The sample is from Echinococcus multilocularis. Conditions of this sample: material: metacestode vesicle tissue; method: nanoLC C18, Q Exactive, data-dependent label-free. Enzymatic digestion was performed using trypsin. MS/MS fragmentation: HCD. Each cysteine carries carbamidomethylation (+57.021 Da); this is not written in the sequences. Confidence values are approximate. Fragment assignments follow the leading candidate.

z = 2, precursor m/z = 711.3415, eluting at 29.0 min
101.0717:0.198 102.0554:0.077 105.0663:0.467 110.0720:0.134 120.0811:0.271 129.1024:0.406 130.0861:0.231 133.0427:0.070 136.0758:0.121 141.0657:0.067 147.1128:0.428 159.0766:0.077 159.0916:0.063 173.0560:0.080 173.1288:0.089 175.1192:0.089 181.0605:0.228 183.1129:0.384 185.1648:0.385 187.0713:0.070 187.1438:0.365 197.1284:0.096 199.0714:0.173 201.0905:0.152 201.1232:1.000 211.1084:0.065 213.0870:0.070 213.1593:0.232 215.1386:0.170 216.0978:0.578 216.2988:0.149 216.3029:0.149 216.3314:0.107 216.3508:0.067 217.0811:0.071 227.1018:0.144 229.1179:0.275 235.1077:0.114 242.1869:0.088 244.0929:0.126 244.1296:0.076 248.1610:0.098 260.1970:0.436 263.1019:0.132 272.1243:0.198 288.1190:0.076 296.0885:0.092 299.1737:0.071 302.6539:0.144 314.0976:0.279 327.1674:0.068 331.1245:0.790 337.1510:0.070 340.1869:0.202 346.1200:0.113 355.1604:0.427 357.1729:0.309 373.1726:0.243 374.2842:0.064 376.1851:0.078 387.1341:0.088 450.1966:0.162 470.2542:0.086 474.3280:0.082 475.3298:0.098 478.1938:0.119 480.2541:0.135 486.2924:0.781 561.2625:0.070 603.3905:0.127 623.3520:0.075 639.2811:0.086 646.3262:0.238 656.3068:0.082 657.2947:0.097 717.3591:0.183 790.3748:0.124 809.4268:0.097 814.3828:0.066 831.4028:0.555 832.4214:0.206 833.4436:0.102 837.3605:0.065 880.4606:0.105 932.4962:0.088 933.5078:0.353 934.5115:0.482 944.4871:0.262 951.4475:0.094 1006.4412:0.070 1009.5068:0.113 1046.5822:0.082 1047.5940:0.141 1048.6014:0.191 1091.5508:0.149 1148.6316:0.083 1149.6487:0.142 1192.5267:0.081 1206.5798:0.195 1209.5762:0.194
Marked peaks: 147.1128 [y1], 260.1970 [y2], 486.2924 [y4], 646.3262 [y5], 717.3591 [y6], 831.4028 [y7], 944.4871 [y8], 1091.5508 [y9], 1206.5798 [y10], 216.0978 [b2], 331.1245 [b3], 478.1938 [b4], 129.1024 [y1-H2O], 130.0861 [y1-NH3], 242.1869 [y2-H2O], 814.3828 [y7-NH3], 199.0714 [b2-NH3], 314.0976 [b3-NH3], 450.1966 [a4], 299.1737 [int INA], 340.1869 [int PEL], 346.1200 [int NAC], 376.1851 [int DFI], 387.1341 [int CPE], 101.0717 [imm Q], 102.0554 [imm E], 120.0811 [imm F], 133.0427 [imm C(cam)]
Sequence: SQDFINACPELK
Estimated probability: 0.99
PTMs: only the fixed ones
Theoretical neutral mass: 1420.6657 Da
Share of listed intensity explained: 39%
Bonds covered: 9 of 11
Source protein: Alpha-1,4 glucan phosphorylase (EmuJ_000501600, A0A068Y3L6)